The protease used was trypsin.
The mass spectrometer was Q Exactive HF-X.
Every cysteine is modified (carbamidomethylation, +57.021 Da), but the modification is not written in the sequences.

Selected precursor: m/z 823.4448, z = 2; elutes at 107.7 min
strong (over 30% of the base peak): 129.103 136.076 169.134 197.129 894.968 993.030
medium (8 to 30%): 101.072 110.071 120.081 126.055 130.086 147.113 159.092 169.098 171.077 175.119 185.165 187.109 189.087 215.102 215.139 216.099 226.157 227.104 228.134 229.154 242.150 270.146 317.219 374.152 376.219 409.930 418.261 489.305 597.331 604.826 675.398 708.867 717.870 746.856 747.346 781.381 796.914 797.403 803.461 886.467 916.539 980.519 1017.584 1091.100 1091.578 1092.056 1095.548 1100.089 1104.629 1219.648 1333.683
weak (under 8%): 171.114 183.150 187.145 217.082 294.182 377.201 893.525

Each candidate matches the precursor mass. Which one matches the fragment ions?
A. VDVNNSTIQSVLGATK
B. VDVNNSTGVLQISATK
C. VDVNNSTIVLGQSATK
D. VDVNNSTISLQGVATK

A, that is, VDVNNSTIQSVLGATK.

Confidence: 99%
Assignments:
147.113 → y1 +K
376.219 → y4 +GAT
489.305 → y5 +L
675.398 → y7 +SV
803.461 → y8 +Q
916.539 → y9 +I
1017.584 → y10 +T
1104.629 → y11 +S
215.102 → b2 +VD
129.103 → y1-H2O
130.086 → y1-NH3
187.109 → a2
101.072 → imm(Q)